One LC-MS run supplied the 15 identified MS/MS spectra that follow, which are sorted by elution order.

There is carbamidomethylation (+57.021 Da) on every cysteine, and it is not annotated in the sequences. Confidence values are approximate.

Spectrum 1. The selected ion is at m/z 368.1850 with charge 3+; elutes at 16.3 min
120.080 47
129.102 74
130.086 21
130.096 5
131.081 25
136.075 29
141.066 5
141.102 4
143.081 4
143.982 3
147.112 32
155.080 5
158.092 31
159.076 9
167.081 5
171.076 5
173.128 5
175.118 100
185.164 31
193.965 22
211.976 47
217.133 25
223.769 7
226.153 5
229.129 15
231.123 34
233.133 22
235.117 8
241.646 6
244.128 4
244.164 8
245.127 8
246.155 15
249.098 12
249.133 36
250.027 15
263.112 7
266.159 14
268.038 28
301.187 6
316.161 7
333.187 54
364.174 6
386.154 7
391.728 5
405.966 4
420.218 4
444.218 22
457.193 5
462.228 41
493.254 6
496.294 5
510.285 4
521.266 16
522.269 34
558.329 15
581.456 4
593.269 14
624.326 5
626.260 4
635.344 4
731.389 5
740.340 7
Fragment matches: 175.118: y1 +R; 246.155: y2 +A; 333.187: y3 +S; 462.228: y4 +E; 593.269: y5 +M; 740.340: y6 +F; 266.159: b2 +KH; 510.285: b4 +PF; 158.092: y1-NH3; 229.129: y2-NH3; 316.161: y3-NH3; 444.218: y4-H2O; 249.133: b2-NH3; 493.254: b4-NH3; 120.080: imm F
Best hit: KHPFMESAR (confidence 99%)
Modifications: none; Observed mass: 1101.533 Da

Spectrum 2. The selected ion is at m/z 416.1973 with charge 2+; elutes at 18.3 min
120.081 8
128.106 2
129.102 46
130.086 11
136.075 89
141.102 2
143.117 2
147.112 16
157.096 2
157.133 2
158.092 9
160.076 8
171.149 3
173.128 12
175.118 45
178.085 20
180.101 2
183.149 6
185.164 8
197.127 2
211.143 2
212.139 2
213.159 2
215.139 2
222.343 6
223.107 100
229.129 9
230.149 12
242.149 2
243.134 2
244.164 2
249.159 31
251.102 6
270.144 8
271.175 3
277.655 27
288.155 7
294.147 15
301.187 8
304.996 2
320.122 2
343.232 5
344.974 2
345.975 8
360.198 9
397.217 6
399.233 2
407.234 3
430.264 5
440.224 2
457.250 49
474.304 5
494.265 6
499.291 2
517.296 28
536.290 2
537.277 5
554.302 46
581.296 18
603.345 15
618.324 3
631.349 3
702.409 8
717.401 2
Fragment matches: 147.112: y1 +K; 294.147: y2 +M(+15.99); 407.234: y3 +L; 494.265: y4 +S; 581.296: y5 +S; 251.102: b2 +SY; 129.102: y1-H2O; 130.086: y1-NH3; 230.149: y2-CH4SO; 343.232: y3-CH4SO; 430.264: y4-CH4SO; 517.296: y5-CH4SO; 320.122: b3-H2O; 223.107: a2; 270.144: int(SSL-H2O); 288.155: int(SSL); 136.075: imm Y
Best hit: SYSSLM(+15.99)K (confidence 99%)
Modifications: oxidation on M6; Observed mass: 830.380 Da

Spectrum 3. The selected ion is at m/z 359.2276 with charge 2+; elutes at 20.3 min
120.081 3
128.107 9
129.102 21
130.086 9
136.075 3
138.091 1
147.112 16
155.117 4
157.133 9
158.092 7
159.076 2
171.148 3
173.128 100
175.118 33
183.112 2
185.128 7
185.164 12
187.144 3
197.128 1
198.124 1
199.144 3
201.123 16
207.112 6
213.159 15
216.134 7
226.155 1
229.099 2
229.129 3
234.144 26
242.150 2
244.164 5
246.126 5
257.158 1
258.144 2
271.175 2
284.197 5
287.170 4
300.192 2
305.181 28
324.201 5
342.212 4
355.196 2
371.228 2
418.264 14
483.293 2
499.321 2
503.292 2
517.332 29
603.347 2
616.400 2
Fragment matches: 147.112: y1 +K; 234.144: y2 +S; 305.181: y3 +A; 418.264: y4 +L; 517.332: y5 +V; 616.400: y6 +V; 201.123: b2 +TV; 300.192: b3 +V; 129.102: y1-H2O; 130.086: y1-NH3; 216.134: y2-H2O; 287.170: y3-H2O; 499.321: y5-H2O; 183.112: b2-H2O; 173.128: a2; 157.133: int(LA-CO); 159.076: int(AS); 171.148: int(VV-CO); 185.128: int(LA); 185.164: int(VL-CO); 199.144: int(VV); 213.159: int(VL); 284.197: int(VLA); 371.228: int(VLAS)
Best hit: TVVLASK (confidence 99%)
Modifications: none; Observed mass: 716.441 Da

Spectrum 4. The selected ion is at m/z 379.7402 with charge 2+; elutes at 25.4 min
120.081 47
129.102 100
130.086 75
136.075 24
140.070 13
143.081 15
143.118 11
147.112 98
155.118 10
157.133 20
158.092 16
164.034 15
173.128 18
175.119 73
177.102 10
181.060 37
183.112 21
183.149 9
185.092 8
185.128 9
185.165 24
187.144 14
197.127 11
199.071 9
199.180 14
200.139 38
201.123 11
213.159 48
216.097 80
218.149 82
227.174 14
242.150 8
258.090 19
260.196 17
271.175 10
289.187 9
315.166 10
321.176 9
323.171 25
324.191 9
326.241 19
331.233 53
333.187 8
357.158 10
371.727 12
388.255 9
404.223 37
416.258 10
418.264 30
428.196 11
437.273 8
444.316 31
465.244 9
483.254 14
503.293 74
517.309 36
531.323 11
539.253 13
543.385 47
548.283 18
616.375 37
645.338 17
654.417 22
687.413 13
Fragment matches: 147.112: y1 +K; 218.149: y2 +A; 331.233: y3 +L; 444.316: y4 +L; 543.385: y5 +V; 216.097: b2 +SQ; 315.166: b3 +V; 129.102: y1-H2O; 130.086: y1-NH3; 200.139: y2-H2O; 201.123: y2-NH3; 654.417: y6-NH3; 199.071: b2-NH3; 326.241: int(VLL)
Best hit: SQVLLAK (confidence 95%)
Modifications: none; Observed mass: 757.466 Da

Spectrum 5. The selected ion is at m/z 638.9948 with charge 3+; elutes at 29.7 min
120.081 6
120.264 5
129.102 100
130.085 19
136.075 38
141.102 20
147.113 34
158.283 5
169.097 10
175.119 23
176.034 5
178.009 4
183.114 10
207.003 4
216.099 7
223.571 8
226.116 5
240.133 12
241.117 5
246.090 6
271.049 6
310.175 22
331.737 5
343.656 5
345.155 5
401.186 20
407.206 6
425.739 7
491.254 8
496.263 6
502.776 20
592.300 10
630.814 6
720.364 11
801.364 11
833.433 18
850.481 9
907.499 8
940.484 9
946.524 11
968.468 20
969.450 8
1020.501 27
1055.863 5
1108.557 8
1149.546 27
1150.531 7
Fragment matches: 175.119: y1 +R; 491.254: y4 +TNT; 592.300: y5 +T; 720.364: y6 +Q; 833.433: y7 +L; 946.524: y8 +L; 801.364: b7; 401.186: b7^2; 969.450: b9 +PA; 183.114: b2-H2O
Best hit: LSDHPHNPALLQTTNTR (confidence 90%)
Modifications: none; Observed mass: 1913.963 Da

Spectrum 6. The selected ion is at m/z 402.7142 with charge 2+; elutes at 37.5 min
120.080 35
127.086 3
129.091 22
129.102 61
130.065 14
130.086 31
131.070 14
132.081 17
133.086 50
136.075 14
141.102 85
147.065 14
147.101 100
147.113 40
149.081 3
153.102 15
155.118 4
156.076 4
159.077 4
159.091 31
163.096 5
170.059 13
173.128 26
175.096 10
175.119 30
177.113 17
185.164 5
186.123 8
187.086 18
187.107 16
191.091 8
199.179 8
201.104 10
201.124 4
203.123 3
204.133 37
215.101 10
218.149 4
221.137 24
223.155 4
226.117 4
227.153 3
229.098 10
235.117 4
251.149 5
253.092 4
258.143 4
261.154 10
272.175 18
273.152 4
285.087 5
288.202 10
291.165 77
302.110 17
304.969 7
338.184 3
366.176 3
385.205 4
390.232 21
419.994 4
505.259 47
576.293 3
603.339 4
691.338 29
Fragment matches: 147.113: y1 +K; 204.133: y2 +G; 291.165: y3 +S; 390.232: y4 +V; 505.259: y5 +D; 691.338: y6 +W; 129.102: y1-H2O; 130.086: y1-NH3; 186.123: y2-H2O; 187.107: y2-NH3; 273.152: y3-H2O; 272.175: a2; 159.091: imm W
Best hit: LWDVSGK (confidence 99%)
Modifications: none; Observed mass: 803.414 Da

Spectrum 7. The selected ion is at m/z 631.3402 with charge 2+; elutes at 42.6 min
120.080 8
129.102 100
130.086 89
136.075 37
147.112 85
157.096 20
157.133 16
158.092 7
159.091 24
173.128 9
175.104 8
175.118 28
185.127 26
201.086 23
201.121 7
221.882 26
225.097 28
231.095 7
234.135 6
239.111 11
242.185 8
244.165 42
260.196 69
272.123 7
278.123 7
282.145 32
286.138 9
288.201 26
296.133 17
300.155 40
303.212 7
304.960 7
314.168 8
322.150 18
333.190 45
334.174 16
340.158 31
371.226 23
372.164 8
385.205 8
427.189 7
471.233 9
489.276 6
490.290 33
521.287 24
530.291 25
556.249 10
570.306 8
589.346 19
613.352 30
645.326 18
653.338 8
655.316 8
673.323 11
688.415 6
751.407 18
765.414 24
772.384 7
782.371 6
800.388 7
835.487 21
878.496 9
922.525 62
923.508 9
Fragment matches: 147.112: y1 +K; 260.196: y2 +L; 490.290: y4 +TE; 589.346: y5 +V; 688.415: y6 +V; 835.487: y7 +F; 922.525: y8 +S; 530.291: y9^2 +H; 340.158: b3 +TTH; 427.189: b4 +S; 673.323: b6 +FV; 772.384: b7 +V; 129.102: y1-H2O; 130.086: y1-NH3; 242.185: y2-H2O; 371.226: y3-H2O; 521.287: y9-H2O^2; 322.150: b3-H2O; 556.249: b5-H2O; 655.316: b6-H2O; 175.104: a2; 645.326: a6; 173.128: int(VT-CO); 201.121: int(VT); 225.097: int(HS); 231.095: int(TE); 239.111: int(TH); 334.174: int(SFV); 372.164: int(HSF); 471.233: int(HSFV); 120.080: imm F
Best hit: TTHSFVVTELK (confidence 99%)
Modifications: none; Observed mass: 1260.666 Da

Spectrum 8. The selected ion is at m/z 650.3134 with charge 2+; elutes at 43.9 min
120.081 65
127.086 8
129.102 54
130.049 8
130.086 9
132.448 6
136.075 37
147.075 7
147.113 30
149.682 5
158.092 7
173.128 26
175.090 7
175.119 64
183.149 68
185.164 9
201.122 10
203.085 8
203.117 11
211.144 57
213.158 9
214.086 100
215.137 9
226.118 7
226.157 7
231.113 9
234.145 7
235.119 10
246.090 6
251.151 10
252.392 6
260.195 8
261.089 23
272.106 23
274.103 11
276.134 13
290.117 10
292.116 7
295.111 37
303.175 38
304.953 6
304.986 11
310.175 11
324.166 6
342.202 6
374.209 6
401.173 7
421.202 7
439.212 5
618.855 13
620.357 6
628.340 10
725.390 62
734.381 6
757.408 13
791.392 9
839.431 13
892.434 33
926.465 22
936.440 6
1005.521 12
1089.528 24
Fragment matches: 147.113: y1 +K; 234.145: y2 +S; 791.392: y8; 892.434: y9 +T; 1005.521: y10 +I; 295.111: b2 +FM(+15.99); 129.102: y1-H2O; 130.086: y1-NH3; 231.113: b2-CH4SO; 1089.528: b11-CH4SO; 120.081: imm F
Best hit: FM(+15.99)ITGGSLQDSK (confidence 99%)
Modifications: oxidation on M2; Observed mass: 1298.612 Da

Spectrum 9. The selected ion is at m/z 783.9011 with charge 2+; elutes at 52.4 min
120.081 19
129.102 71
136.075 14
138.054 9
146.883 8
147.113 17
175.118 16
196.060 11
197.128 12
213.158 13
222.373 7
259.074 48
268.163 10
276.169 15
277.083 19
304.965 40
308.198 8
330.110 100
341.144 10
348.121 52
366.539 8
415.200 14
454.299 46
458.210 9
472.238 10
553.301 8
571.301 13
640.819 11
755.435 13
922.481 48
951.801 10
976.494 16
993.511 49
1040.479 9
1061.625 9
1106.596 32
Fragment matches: 147.113: y1 +K; 922.481: y10; 993.511: y11 +A; 1106.596: y12 +L; 277.083: b2 +EM(+15.99); 348.121: b3 +A; 129.102: y1-H2O; 976.494: y11-NH3; 259.074: b2-H2O; 330.110: b3-H2O
Best hit: EM(+15.99)ALLAGATSATSSIK (confidence 90%)
Modifications: oxidation on M2; Observed mass: 1565.788 Da

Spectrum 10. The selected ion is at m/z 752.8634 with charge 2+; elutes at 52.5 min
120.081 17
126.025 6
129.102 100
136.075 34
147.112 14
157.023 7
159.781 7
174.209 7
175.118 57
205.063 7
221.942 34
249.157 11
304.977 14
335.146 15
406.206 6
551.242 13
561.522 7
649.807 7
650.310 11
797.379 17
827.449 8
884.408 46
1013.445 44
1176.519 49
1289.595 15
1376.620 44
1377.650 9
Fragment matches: 175.118: y1 +R; 551.242: y5; 650.310: y6 +V; 797.379: y7 +F; 884.408: y8 +S; 1013.445: y9 +E; 1176.519: y10 +Y; 1289.595: y11 +L; 1376.620: y12 +S; 120.081: imm F; 136.075: imm Y
Best hit: KSLYESFVSSSDR (confidence 99%)
Modifications: none; Observed mass: 1503.712 Da

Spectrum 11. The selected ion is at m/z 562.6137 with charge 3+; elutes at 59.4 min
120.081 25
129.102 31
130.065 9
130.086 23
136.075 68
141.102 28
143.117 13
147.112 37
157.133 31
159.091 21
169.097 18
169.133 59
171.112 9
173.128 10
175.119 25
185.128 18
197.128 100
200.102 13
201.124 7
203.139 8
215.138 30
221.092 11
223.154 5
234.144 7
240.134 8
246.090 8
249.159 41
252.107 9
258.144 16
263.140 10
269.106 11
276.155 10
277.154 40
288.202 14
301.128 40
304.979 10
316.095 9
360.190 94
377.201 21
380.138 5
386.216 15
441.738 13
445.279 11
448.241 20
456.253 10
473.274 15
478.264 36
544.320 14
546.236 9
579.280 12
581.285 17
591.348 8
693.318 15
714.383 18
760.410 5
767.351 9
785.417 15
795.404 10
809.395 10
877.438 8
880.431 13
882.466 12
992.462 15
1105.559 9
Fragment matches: 147.112: y1 +K; 276.155: y2 +E; 377.201: y3 +T; 448.241: y4 +A; 579.280: y5 +M; 693.318: y6 +N; 877.438: y8 +AL; 992.462: y9 +D; 1105.559: y10 +L; 185.128: b2 +LA; 581.285: b5 +QMH; 809.395: b7 +LD; 880.431: b8 +A; 129.102: y1-H2O; 130.086: y1-NH3; 258.144: y2-H2O; 157.133: a2
Best hit: LAQMHLDALNMATEK (confidence 99%)
Modifications: none; Observed mass: 1684.819 Da

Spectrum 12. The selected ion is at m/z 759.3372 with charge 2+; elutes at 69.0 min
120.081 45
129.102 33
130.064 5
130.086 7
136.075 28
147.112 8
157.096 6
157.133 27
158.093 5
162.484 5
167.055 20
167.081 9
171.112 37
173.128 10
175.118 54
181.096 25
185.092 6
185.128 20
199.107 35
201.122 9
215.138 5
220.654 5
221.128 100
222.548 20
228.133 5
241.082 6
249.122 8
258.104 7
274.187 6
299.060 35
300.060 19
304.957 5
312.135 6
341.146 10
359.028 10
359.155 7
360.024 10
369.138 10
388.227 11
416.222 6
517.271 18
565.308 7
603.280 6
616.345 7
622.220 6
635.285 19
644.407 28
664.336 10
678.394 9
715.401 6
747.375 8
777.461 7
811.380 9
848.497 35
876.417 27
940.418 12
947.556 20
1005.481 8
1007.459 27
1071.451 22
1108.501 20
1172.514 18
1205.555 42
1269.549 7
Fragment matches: 175.118: y1 +R; 274.187: y2 +V; 388.227: y3 +N; 517.271: y4 +E; 664.336: y5 +F; 811.380: y6 +M(+15.99); 940.418: y7 +E; 1071.451: y8 +M; 1172.514: y9 +T; 1269.549: y10 +P; 635.285: y10^2; 249.122: b2 +TF; 158.093: y1-NH3; 747.375: y6-CH4SO; 876.417: y7-CH4SO; 1007.459: y8-CH4SO; 1108.501: y9-CH4SO; 1205.555: y10-CH4SO; 603.280: y10-CH4SO^2; 221.128: a2; 120.081: imm F
Best hit: TFPTMEM(+15.99)FENVR (confidence 99%)
Modifications: oxidation on M7; Observed mass: 1516.660 Da

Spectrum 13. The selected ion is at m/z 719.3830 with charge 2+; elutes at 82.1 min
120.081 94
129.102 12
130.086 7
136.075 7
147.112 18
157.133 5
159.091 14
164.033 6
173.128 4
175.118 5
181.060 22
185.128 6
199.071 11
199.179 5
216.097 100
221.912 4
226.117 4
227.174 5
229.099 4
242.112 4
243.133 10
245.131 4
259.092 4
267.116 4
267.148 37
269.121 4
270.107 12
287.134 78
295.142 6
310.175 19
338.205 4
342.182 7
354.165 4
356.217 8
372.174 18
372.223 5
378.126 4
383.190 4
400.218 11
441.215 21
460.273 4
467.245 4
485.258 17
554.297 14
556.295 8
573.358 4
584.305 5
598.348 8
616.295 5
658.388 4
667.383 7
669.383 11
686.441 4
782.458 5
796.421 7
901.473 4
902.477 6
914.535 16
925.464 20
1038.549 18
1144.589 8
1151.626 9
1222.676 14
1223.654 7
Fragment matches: 147.112: y1 +K; 310.175: y2 +Y; 441.215: y3 +M; 554.297: y4 +L; 667.383: y5 +L; 796.421: y6 +E; 925.464: y7 +E; 1038.549: y8 +I; 1151.626: y9 +L; 1222.676: y10 +A; 216.097: b2 +SQ; 287.134: b3 +A; 400.218: b4 +L; 129.102: y1-H2O; 130.086: y1-NH3; 199.071: b2-NH3; 269.121: b3-H2O; 270.107: b3-NH3; 383.190: b4-NH3; 372.223: a4; 157.133: int(AL-CO); 185.128: int(AL); 199.179: int(LI-CO); 227.174: int(LI); 243.133: int(IE); 245.131: int(LM); 259.092: int(EE); 338.205: int(LIE-H2O); 354.165: int(IEE-H2O); 356.217: int(LIE); 372.174: int(IEE); 485.258: int(LIEE); 136.075: imm Y
Best hit: SQALIEELLMYK (confidence 99%)
Modifications: none; Observed mass: 1436.751 Da

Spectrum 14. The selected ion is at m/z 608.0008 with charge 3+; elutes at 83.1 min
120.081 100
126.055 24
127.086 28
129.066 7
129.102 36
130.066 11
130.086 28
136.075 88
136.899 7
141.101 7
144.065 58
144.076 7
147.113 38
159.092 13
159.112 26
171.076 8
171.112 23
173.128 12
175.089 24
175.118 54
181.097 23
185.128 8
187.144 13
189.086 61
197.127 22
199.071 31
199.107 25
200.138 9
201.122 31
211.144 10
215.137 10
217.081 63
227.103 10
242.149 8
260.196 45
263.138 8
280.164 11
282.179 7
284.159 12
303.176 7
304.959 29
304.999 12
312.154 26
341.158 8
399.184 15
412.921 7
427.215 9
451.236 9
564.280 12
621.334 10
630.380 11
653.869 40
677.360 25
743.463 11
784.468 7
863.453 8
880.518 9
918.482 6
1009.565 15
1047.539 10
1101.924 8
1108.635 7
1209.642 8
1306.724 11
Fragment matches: 147.113: y1 +K; 260.196: y2 +L; 630.380: y5 +IQE; 743.463: y6 +I; 880.518: y7 +H; 1009.565: y8 +E; 1108.635: y9 +V; 1306.724: y11 +PT; 653.869: y11^2; 217.081: b2 +DT; 129.102: y1-H2O; 130.086: y1-NH3; 199.071: b2-H2O; 312.154: b3-H2O; 399.184: b4-H2O; 189.086: a2; 284.159: int(SVP); 427.215: int(PTVE); 677.360: int(PTVEHI)
Best hit: DTLSVPTVEHIIQELK (confidence 99%)
Modifications: none; Observed mass: 1820.981 Da

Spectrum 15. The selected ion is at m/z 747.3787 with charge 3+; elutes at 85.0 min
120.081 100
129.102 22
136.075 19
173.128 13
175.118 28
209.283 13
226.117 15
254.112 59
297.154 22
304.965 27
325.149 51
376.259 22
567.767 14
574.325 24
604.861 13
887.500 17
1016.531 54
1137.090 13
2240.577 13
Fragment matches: 175.118: y1 +R; 574.325: y5; 1016.531: y9; 254.112: b3 +(-17.03)-QAA; 325.149: b4 +A; 226.117: a3; 297.154: a4; 120.081: imm F
Best hit: (-17.03)-QAAAFTTSVQHVEAELSAQIR (confidence 90%)
Modifications: cyclisation to pyroglutamate on the N-terminus; Observed mass: 2239.114 Da

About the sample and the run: Species sampled: Mus musculus. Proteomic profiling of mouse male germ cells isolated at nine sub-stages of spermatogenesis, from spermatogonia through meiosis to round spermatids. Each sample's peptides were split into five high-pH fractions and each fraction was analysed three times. Sample details: material: male germ cells; fraction: fraction 3. Protein digestion was performed with trypsin. Instrument = Q Exactive HF; fragmentation = HCD.